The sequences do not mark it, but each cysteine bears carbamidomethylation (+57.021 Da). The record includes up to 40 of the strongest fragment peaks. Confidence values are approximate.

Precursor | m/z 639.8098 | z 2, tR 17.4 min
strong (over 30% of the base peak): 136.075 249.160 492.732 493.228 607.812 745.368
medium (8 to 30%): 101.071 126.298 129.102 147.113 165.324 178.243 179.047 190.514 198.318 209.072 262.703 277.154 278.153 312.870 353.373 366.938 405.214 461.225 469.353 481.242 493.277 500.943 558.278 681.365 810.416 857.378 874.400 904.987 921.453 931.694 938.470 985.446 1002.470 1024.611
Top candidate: YIQEHDAM(+15.99)KK
Certainty: 99%
Mods: oxidation on M8
Elemental formula: C55H87N15O18S
Calculated monoisotopic mass: 1277.6074 Da
Backbone bonds with an ion: 7 of 9
Taxon: Prevotella intermedia
Observed mass: 1277.605 Da
Order not fixed by the main ion series: H5-D6, M8-K9
Fragment matches: y1 147.113; y4 493.277; y6 745.368; y7 874.400; y8 1002.470; y9++ 558.278; b2 277.154; b3 405.214; b7 857.378; y1-H2O 129.102; y6-CH4SO 681.365; y8-CH4SO 938.470; y8-NH3 985.446; y8-H2O++ 492.732; y8-NH3++ 493.228; a2 249.160; prec-CH4SO++ 607.812; Q immonium 101.071; Y immonium 136.075

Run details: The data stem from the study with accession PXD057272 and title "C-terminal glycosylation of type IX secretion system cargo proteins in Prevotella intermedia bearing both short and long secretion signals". The sample under study is from Prevotella intermedia ATCC 25611 = DSM 20706. Proteins were digested with trypsin. Mass spectrometer: Orbitrap Fusion Lumos.